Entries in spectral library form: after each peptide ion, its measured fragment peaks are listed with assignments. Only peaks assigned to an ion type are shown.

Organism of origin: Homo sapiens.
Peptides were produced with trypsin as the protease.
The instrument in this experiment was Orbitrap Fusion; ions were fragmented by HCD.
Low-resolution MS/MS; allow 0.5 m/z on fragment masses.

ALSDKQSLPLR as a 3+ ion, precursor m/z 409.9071
	157.07   98 = a(2) or y(1)-H2O
	175.07   66 = y(1)
	185.08   20 = b(2)
	244.18   13 = a(3)
	288.22   12 = y(2)
	368.17   16 = y(3)-NH3
	385.21   100 = y(3)
	386.21   19 = y(3) isotope
	421.28   11 = y(7)^2+
	498.31   12 = y(4)
	513.41   10 = y(9)-H2O^2+
	522.30   18 = y(9)^2+
	585.38   49 = y(5)
	586.33   13 = y(5) isotope
	643.26   5 = b(6)
	696.39   16 = y(6)-NH3
	712.34   8 = b(7)-H2O
	713.40   43 = y(6)
	714.37   21 = y(6) isotope
	730.33   10 = b(7)
	841.47   6 = y(7)
	842.62   3 = y(7) isotope
	956.48   1 = y(8)
Probability: 99%

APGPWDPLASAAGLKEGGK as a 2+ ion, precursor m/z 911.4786
	129.11   60 = y(1)-H2O
	141.07   35 = a(2)
	159.06   23 = imm. W
	169.13   30 = b(2)
	226.18   16 = b(3)
	261.06   19 = y(3)
	390.17   15 = y(4)
	481.31   15 = a(5)
	518.35   23 = y(5)
	624.25   51 = b(6)
	688.46   20 = y(7)
	759.53   15 = y(8)
	827.56   33 = y(17)^2+
	876.13   21 = y(18)^2+
	902.58   19 = prec-H2O^2+
	917.50   22 = y(10)
	1198.69   100 = y(13)
	1199.67   54 = y(13) isotope
	1313.68   24 = y(14)
	1314.84   20 = y(14) isotope
Probability: 99%

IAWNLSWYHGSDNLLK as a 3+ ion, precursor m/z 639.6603
	147.08   33 = y(1)
	157.07   100 = a(2)
	159.06   77 = imm. W
	185.15   89 = b(2)
	343.21   10 = a(3)
	356.19   10 = y(3)-NH3
	442.29   10 = y(8)^2+
	487.25   14 = y(4)
	660.42   33 = y(11)^2+
	717.01   26 = y(12)^2+
	746.36   26 = y(7)
	774.03   42 = y(13)^2+
	865.42   24 = y(8)-H2O
	866.65   97 = y(14)^2+
	883.43   25 = y(8)
	902.18   77 = y(15)^2+
	1046.49   23 = y(9)
	1047.46   16 = y(9) isotope
	1232.59   13 = y(10)
	1319.64   16 = y(11)
	1320.60   13 = y(11) isotope
Probability: 99%

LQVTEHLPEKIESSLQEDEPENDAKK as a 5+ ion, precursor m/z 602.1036
	129.13   41 = y(1)-H2O
	147.13   23 = y(1)
	242.19   58 = b(2)
	341.23   17 = b(3)
	346.27   16 = y(3)
	355.03   19 = b(6)^2+
	401.35   87 = y(7)^2+
	575.36   25 = y(5)
	588.57   12 = b(10)^2+
	704.42   20 = y(6)
	787.56   19 = b(14)-H2O^2+
	796.57   35 = b(14)^2+
	801.40   100 = y(7)
	802.39   43 = y(7) isotope
	821.39   26 = b(7)
	913.45   14 = y(8)-NH3
	918.52   27 = b(8)
	919.48   12 = b(8) isotope
	930.48   12 = y(8)
	1045.45   16 = y(9)
	1046.49   9 = y(9) isotope
	1047.43   10 = b(9)
	1156.52   5 = y(10)-H2O
	1174.47   11 = y(10)
	1175.52   10 = y(10) isotope
	1285.46   4 = y(11)-NH3
Probability: 99%

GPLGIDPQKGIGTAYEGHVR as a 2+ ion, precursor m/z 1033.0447
	127.15   16 = a(2)
	155.03   22 = b(2)
	175.08   30 = y(1)
	240.09   18 = a(3)
	268.20   12 = b(3)
	297.21   26 = a(4)
	325.21   17 = b(4)
	394.25   14 = y(3)-NH3
	410.22   31 = a(5)
	411.23   18 = y(3)
	438.35   14 = b(5)
	468.35   25 = y(4)
	525.31   14 = a(6)
	553.24   51 = b(6)
	554.25   23 = b(6) isotope
	742.43   23 = y(6)-H2O
	757.01   89 = y(14)^2+
	778.44   14 = b(8)
	814.51   16 = y(15)^2+
	831.43   13 = y(7)
	899.62   23 = y(17)^2+
	989.47   61 = y(9)
	990.53   22 = y(9) isotope
	1024.20   43 = prec-H2O^2+
	1024.98   44 = prec-NH3^2+
	1102.58   12 = y(10)
	1159.54   65 = y(11)
	1160.61   35 = y(11) isotope
	1287.65   25 = y(12)
	1512.76   100 = y(14)
	1513.77   72 = y(14) isotope
	1627.85   13 = y(15)
	1628.80   14 = y(15) isotope
Probability: 99%

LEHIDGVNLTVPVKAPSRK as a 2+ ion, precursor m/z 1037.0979
	129.16   85 = y(1)-H2O
	380.21   93 = b(3)
	470.22   41 = y(4)-NH3
	487.44   49 = y(4)
	493.33   33 = b(4)
	558.45   33 = y(5)
	608.32   100 = b(5)
	665.43   30 = b(6)
	686.54   31 = y(6)
	764.20   38 = b(7)
	882.56   66 = y(8)
	1195.81   39 = y(11)
	1309.79   38 = y(12)
	1465.82   46 = y(14)
	1466.91   53 = y(14) isotope
	1581.02   38 = y(15)
	1582.12   42 = y(15) isotope
Probability: 99%